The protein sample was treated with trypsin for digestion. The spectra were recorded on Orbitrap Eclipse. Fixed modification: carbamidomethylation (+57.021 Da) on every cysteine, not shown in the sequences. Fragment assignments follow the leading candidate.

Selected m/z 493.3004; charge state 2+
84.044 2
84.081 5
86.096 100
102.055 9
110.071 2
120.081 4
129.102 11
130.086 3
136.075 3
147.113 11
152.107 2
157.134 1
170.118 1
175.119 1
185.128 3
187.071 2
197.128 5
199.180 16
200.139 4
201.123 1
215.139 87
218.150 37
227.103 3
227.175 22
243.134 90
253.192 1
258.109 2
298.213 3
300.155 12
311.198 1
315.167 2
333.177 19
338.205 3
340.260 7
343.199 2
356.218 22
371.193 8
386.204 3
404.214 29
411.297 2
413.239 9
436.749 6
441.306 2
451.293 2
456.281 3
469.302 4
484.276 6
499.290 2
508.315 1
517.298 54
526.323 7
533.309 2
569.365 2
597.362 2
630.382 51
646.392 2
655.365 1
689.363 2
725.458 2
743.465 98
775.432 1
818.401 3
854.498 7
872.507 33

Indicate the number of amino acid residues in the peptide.
Residue count: 9.

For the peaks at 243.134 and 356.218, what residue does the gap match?
The spacing of 113.084 matches leucine or isoleucine (L/I), whose residue mass is 113.084.

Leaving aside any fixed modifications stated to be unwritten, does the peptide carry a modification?
No, none to report.

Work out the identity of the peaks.
- y1, 147.113
- y2, 218.150
- y3, 333.177
- y4, 404.214
- y5, 517.298
- y6, 630.382
- y7, 743.465
- y8, 872.507
- b2, 243.134
- b3, 356.218
- b4, 469.302
- y1-H2O, 129.102
- y1-NH3, 130.086
- y2-H2O, 200.139
- y2-NH3, 201.123
- y3-H2O, 315.167
- y4-H2O, 386.204
- y5-H2O, 499.290
- y7-H2O, 725.458
- y8-H2O, 854.498
- b3-H2O, 338.205
- b4-H2O, 451.293
- a2, 215.139
- a4, 441.306
- int LA-CO, 157.134
- int LA, 185.128
- int AD, 187.071
- int LL-CO, 199.180
- int LL, 227.175
- int ADA, 258.109
- int LLA, 298.213
- int LAD, 300.155
- int LLL, 340.260
- int LADA, 371.193
- int LLLA, 411.297
- int LLAD, 413.239
- imm(E-H2O), 84.044
- imm(K-NH3), 84.081
- imm(L/I), 86.096
- imm(E), 102.055

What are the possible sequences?
#1 LELLLADAK (99%)